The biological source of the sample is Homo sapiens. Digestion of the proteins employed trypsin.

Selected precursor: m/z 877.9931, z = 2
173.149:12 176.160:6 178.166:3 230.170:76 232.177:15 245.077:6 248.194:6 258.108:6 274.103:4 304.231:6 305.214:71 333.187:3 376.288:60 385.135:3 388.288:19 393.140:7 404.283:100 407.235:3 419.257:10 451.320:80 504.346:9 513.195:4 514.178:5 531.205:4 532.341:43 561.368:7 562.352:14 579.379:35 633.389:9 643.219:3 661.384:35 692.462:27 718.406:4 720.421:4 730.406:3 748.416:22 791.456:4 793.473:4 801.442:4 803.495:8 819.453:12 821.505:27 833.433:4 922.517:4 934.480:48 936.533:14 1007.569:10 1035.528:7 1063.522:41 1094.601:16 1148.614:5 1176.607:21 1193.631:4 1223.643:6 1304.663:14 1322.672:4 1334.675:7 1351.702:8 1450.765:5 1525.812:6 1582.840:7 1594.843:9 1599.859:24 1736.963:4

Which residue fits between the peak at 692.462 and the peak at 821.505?
Gap 129.043: glutamate (E), residue mass 129.043.

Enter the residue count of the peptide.
The peptide is 10 residues long.

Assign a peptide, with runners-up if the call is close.
1. [+304.2071]-VQESADELQK[+304.2071] (prob. 99%)

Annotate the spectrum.
245.077	int. DE
258.108	int. QE
274.103	int. SAD
305.214	whole tag
376.288	a1
404.283	b1
451.320	y1
504.346	a2
532.341	b2
561.368	y2-H2O
562.352	y2-NH3
579.379	y2
633.389	a3
661.384	b3
692.462	y3
720.421	a4
730.406	b4-H2O
748.416	b4
791.456	a5
801.442	b5-H2O
803.495	y4-H2O
819.453	b5
821.505	y4
934.480	b6
936.533	y5
1007.569	y6
1035.528	a7
1063.522	b7
1094.601	y7
1148.614	a8
1176.607	b8
1223.643	y8
1304.663	b9
1334.675	y9-NH3
1351.702	y9

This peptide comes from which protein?
ADP-ribosylation factor 5 (ARF5, P84085), residues 100 to 109.

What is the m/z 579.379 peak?
The peak at m/z 579.379 is y2: the last 2 residues (QK), charge 1+.